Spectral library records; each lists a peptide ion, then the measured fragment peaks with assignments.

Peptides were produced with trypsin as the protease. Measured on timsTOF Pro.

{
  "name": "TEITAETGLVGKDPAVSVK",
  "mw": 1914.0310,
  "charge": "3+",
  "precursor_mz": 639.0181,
  "peak_list": [[210.1339,8.1],[231.1006,12.8,"b2"],[268.1717,8.1],[333.2126,7.6,"y3"],[333.2269,7.3],[350.0608,7.2],[358.6453,6.4],[369.1779,6.7],[370.2015,8.0],[373.2131,8.1],[390.0956,7.3],[400.8885,7.5],[427.4754,7.3],[430.2332,7.9],[432.2755,12.3,"y4"],[444.2461,9.3],[463.7574,11.2],[468.9495,10.7],[476.7489,7.2],[514.2977,7.0],[525.3046,8.6],[526.8694,7.3],[536.4213,6.5],[555.2736,12.3],[568.3073,22.0],[571.3075,10.7],[573.2958,12.5],[577.2023,6.5],[585.3475,25.0,"y12²⁺"],[586.5778,8.1],[600.3696,100.0,"y6"],[627.3463,9.6],[635.8748,15.4,"y13²⁺"],[654.3446,7.1],[655.3407,9.5],[658.3749,6.9],[667.3723,18.4],[672.3564,8.3],[689.8686,7.8],[715.3957,10.1,"y7"],[715.4290,8.4],[735.9109,15.7,"y15²⁺"],[755.9246,7.4],[777.4330,9.2,"y16-H2O²⁺"],[786.4040,15.8],[786.4355,22.8,"y16²⁺"],[787.4362,26.1],[811.4600,10.1],[837.4882,9.3],[845.4880,6.4],[871.4863,6.6],[900.5163,83.1,"y9"],[924.5211,7.4],[925.5303,8.2],[999.5845,65.0,"y10"],[999.6136,12.3],[999.6386,6.9],[1085.5869,8.2],[1113.6753,8.6],[1169.6912,18.2,"y12"],[1169.7268,6.7],[1270.7367,44.8,"y13"],[1400.7838,21.5],[1684.9539,93.9,"y17"]]
}
Match confidence: 0.99

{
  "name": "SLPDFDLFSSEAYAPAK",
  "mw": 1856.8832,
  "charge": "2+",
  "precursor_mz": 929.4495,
  "peak_list": [[315.2052,6.1,"y3"],[360.1904,1.6],[368.6833,1.8],[379.2328,1.6],[386.2380,5.1,"y4"],[455.2260,2.0],[475.1786,8.8,"int(PDFD)"],[482.7441,1.7],[522.2390,1.6],[530.3030,1.4],[533.2850,1.4],[550.3020,1.4],[560.2711,5.4,"b5"],[573.2752,1.6],[588.2635,5.3,"int(PDFDL)"],[591.2729,1.7],[609.2486,1.8],[633.8177,1.4],[648.3143,1.5],[657.2824,2.1,"b6-H2O"],[657.3215,2.4],[661.7220,1.4],[687.3796,1.4],[698.2298,1.4],[705.3283,3.4],[707.3378,2.4],[720.3639,1.5],[735.3303,4.5,"int(PDFDLF)"],[749.3761,3.5,"y7"],[765.2960,2.3],[770.3757,3.4,"b7-H2O"],[773.2817,1.4],[789.3831,2.7],[818.8477,1.5],[820.3808,2.0,"y15-H2O²⁺"],[820.8885,6.2,"y15-NH3²⁺"],[837.4062,3.6],[885.9315,2.3,"y16²⁺"],[908.8817,1.5],[910.4865,1.4],[920.4774,2.5],[923.4492,15.8,"y9"],[956.4304,1.4],[1013.4662,1.6],[1016.5096,1.5],[1047.5460,2.0],[1070.5133,14.9,"y10"],[1072.5469,1.9],[1073.5134,1.8],[1110.4790,2.0],[1183.6140,1.4,"y11"],[1184.6049,2.6],[1185.5903,2.7],[1267.6204,1.5],[1343.5833,2.2],[1368.6951,2.3],[1369.6863,3.0],[1515.7626,1.9],[1616.8026,3.9],[1616.8165,5.0],[1657.7726,100.0,"y15"],[1857.9154,14.1],[1857.9281,13.6],[2596.2437,7.7]]
}
Match confidence: 0.99

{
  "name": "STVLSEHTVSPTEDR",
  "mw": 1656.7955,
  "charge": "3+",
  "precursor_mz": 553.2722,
  "peak_list": [[326.1754,26.1],[350.1431,16.4],[359.9341,14.2],[364.2341,12.5],[368.1497,11.3],[369.1629,13.8],[402.1647,21.3,"y3-NH3"],[436.4214,13.0],[437.1732,27.5],[439.1814,18.6],[444.3635,16.6],[445.2710,10.9],[445.5395,14.6],[446.2425,13.4],[455.1857,18.6,"int(SEHT)"],[459.4523,27.9],[467.2235,16.2,"int(LSEH)"],[469.1638,17.2],[488.2666,12.3,"b5"],[513.2451,33.2],[520.2471,10.5],[521.2482,42.9,"y9²⁺"],[524.2881,10.3],[525.2486,14.6],[538.3107,17.8],[545.9819,13.8],[551.2750,13.2],[556.2712,15.4],[557.2606,15.4],[569.2615,22.7],[586.2774,14.8],[612.7803,20.0],[617.2863,58.9,"y5"],[620.2856,52.4,"y11-H2O²⁺"],[620.7989,17.0],[621.3312,10.9],[623.2781,12.5],[630.3196,15.0],[639.3330,12.1],[649.3298,43.5],[667.3369,13.4],[672.0592,11.3],[672.2946,38.7],[677.3237,29.6,"y12-NH3²⁺"],[703.3098,14.0],[704.2930,13.4],[704.3190,100.0,"y6"],[704.3430,13.2],[706.3825,12.1],[726.3597,55.3,"y13-H2O²⁺"],[757.3165,12.5],[769.3913,15.8],[803.3873,89.9,"y7"],[869.3907,12.5],[886.4261,25.5,"y8-H2O"],[904.4511,98.2,"y8"],[905.4289,18.6],[1005.4920,13.0],[1041.5012,12.3,"b10"],[1170.5558,12.8,"y10"],[1221.5508,14.2],[1269.5500,12.1],[1370.6566,91.3,"y12"],[1469.7167,98.2,"y13"]]
}
Match confidence: 0.99